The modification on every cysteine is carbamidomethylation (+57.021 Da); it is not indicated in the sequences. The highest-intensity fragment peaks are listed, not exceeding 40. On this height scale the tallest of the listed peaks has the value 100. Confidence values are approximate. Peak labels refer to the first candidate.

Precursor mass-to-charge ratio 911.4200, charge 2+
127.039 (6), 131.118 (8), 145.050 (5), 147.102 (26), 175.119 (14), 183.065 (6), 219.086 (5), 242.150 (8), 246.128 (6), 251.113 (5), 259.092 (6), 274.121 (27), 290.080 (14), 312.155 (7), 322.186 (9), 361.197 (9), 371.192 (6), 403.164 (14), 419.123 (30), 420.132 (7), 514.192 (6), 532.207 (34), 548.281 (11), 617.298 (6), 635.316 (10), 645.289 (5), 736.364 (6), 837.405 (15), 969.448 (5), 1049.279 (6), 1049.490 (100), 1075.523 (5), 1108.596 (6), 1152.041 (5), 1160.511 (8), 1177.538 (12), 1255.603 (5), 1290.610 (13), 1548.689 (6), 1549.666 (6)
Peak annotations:
| m/z | ion |
|---|---|
| 1049.490 | y9 |
| 532.207 | b4 |
| 419.123 | internal CEE |
| 274.121 | b2 |
| 837.405 | y7 |
| 290.080 | internal CE |
| 403.164 | b3 |
| 175.119 | y1 |
| 1290.610 | y11 |
| 1177.538 | y10 |
| 548.281 | y4 |
| 635.316 | y5 |
| 322.186 | y2 |
| 242.150 | internal LQ |
| 1160.511 | y10-NH3 |
| 514.192 | b4-H2O |
| 1548.689 | y13 |
| 617.298 | y5-H2O |
| 259.092 | internal EE |
| 246.128 | a2 |
| 736.364 | y6 |
| 371.192 | internal ELQ |
| 645.289 | b5 |
Peptide matches:
1. ICEELQPDTTSPEFR, near certain
Modifications: only the fixed ones
Chemical formula: C77H120N20O29S
Theoretical neutral mass: 1820.8251 Da
Source protein: AAA+ ATPase domain-containing protein (CHLRE_16g685450v5, A0A2K3CUR8)
Organism: Chlamydomonas reinhardtii
Measured neutral mass: 1820.825 Da
Stretches of unproven order: I1-C2, P7-D8, P12-E13

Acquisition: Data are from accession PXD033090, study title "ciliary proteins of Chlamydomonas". Organism(s): Chlamydomonas reinhardtii. Cilia isolated by pH shock deciliation and sucrose gradient; RIPA lysis, acetone precipitation, reduction/alkylation, trypsin digestion in SDC; nano-LC C18 (EASY-nLC1200) on Q Exactive HF-X, DDA top 20 HCD; label-free quantification. Experimental condition: strain: 21gr (CC-1690, mt+); genotype: wild type; material: cilia. Enzyme used for proteolysis: trypsin. How were the ions fragmented? By HCD.